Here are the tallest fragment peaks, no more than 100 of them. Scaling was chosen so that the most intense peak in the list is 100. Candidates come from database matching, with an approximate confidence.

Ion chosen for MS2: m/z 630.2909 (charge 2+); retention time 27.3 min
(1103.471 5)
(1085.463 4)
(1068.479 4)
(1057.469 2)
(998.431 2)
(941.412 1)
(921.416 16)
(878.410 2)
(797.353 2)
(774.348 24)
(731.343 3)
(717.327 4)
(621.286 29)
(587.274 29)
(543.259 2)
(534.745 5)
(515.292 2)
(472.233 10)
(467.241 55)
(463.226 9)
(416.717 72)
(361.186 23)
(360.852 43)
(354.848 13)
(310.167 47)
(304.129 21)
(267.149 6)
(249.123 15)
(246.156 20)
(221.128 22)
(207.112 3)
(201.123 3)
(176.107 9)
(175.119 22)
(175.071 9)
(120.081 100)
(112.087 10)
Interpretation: SSFFGDRGSGSR [99%]
Elemental formula: C52H78N18O19
Calculated mass: 1258.5691 Da
Mass error: -1.4 ppm
Intensity explained: 48%
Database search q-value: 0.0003
Organism: Mus musculus
Measured neutral mass: 1258.567 Da
Order not shown by the fragments: F3-D6, G8-S9
Peak identities:
175.119 → y1
463.226 → y5
310.167 → y6^2+
543.259 → y10^2+
175.071 → b2
797.353 → b7
941.412 → b9
998.431 → b10
1085.463 → b11
717.327 → y7-NH3
774.348 → y8-NH3
921.416 → y9-NH3
1068.479 → y10-NH3
534.745 → y10-NH3^2+
304.129 → b3-H2O
1057.469 → a11
621.286 → p-H2O^2+
112.087 → immonium R-NH3
120.081 → immonium F

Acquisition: The material is from Mus musculus. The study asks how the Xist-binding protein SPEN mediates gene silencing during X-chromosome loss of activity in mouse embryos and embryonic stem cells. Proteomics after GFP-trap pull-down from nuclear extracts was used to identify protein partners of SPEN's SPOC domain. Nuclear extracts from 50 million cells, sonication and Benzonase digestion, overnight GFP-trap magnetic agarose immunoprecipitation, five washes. Sample details: material: nuclear extract; extract: GFP-trap immunoprecipitate. Digest: trypsin. Fragmentation was carried out by HCD, with Q Exactive HF-X as the instrument.